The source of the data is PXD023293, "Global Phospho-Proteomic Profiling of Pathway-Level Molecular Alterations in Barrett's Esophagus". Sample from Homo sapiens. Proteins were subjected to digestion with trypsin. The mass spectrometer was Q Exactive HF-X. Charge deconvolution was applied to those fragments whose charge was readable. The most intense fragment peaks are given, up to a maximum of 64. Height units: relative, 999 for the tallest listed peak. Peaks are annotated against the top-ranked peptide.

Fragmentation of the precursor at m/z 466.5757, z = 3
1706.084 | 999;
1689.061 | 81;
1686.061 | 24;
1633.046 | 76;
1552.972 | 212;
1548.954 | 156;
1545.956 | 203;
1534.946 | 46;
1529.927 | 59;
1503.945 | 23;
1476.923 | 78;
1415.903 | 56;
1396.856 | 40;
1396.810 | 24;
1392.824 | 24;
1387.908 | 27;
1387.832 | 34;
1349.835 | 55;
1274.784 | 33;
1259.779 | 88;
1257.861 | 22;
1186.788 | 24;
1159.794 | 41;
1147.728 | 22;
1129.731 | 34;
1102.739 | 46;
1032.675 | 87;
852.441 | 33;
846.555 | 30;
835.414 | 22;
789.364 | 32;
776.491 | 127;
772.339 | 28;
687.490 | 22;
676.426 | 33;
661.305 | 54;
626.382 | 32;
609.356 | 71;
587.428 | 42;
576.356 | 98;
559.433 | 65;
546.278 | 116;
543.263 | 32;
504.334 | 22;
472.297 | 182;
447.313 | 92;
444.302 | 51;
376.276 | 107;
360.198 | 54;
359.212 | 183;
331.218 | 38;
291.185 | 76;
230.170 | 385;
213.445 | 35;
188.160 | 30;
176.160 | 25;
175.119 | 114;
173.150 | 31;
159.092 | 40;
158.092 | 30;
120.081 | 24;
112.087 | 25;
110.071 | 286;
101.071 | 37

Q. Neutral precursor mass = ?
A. 1396.705 Da; that is (m/z − 1.00728) times 3.

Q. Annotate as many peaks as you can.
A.
- y1 +R, 175.119
- y3 +AN, 360.198
- y4 +W, 546.278
- y5 +D, 661.305
- y6 +Q, 789.364
- b1 +(+229.16)-E, 359.212
- b2 +I, 472.297
- b3 +H, 609.356
- b5 +QD, 852.441
- y1-NH3, 158.092
- y6-NH3, 772.339
- b5-NH3, 835.414
- a1, 331.218
- a2, 444.302
- immonium Q, 101.071
- immonium H, 110.071
- immonium R-NH3, 112.087
- immonium W, 159.092
- cleaved tag, 230.170

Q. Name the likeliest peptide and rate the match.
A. (+229.16)-EIHQDWANR
Reliability: almost certain
Runners-up: none found

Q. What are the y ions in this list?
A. y1, y3, y4, y5 and y6.

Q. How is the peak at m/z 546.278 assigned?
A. You are looking at y4 at m/z 546.278, which corresponds to the last 4 residues (WANR), charge 1+.

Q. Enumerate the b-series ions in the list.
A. b1, b2, b3 and b5.

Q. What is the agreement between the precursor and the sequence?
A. Theory gives m/z 466.5756; the error is then +0.2 ppm.